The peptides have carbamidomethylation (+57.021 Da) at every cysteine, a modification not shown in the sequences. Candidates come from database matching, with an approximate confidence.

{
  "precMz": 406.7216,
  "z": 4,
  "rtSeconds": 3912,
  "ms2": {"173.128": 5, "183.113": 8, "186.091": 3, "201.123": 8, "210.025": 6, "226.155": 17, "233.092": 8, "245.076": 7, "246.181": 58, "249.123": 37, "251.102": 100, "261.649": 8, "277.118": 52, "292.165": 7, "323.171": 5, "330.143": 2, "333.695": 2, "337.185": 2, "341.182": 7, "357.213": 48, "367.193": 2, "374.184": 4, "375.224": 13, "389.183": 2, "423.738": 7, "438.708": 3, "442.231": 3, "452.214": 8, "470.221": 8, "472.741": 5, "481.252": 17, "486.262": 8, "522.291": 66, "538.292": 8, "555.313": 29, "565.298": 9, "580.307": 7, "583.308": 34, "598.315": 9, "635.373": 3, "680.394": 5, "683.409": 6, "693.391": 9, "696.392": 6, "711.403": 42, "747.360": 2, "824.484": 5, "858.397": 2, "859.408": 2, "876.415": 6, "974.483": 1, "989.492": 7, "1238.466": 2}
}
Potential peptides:
  DYKPKDELIFEVK (99%)
Mods: none; Monoisotopic mass: 1622.8556 Da; Precursor error: +1.1 ppm; Intensity explained: 68%; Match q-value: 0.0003; Precursor neutral mass: 1622.857 Da; Order not shown by the fragments: D1-D6, V12-K13
Annotation: 226.155 -> int KP; 245.076 -> int DE; 246.181 -> y2; 249.123 -> int FE-CO; 251.102 -> a2; 261.649 -> y4^2+; 277.118 -> int FE; 292.165 -> int YK; 341.182 -> int PKD; 357.213 -> y3-H2O; 374.184 -> b6^2+; 375.224 -> y3; 389.183 -> b3-H2O; 438.708 -> b7^2+; 470.221 -> int PKDE; 522.291 -> y4; 583.308 -> int PKDEL; 635.373 -> y5; 696.392 -> int PKDELI; 747.360 -> b6; 858.397 -> b7-H2O; 876.415 -> b7; 989.492 -> b8

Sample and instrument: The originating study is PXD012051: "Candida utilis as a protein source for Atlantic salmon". The sample was prepared from Salmo salar. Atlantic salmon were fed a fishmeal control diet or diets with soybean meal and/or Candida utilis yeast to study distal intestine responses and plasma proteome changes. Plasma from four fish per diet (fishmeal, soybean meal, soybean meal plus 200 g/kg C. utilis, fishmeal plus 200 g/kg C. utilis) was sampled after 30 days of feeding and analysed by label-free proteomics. Recorded for this sample: material: blood plasma. enzyme=trypsin. Tandem mass spectra were obtained on Q Exactive.